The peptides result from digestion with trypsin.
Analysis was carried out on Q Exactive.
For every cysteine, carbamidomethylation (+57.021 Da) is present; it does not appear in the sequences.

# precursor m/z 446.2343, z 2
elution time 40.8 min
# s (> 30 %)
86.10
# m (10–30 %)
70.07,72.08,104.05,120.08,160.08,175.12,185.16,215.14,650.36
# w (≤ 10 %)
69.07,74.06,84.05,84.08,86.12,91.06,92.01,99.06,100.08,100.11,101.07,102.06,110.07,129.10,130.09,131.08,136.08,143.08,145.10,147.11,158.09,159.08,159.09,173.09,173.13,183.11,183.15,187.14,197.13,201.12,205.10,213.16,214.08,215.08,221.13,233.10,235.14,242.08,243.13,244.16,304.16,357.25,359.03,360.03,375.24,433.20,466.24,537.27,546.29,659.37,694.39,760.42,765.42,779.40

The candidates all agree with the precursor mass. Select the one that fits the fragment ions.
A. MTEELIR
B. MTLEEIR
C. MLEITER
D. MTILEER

D. Counting the matched b and y ions gives 4 for A, 5 for B, 3 for C and 7 for D.

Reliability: 0.99
Fragment annotation: immonium T = 74.06; immonium E-H2O = 84.05; immonium L/I = 86.10; immonium E = 102.06; immonium M = 104.05; y1-NH3 = 158.09; y1 = 175.12; a2 = 205.10; b2-H2O = 215.08; b2 = 233.10; y2 = 304.16; y3 = 433.20; y4 = 546.29; y5 = 659.37; y6 = 760.42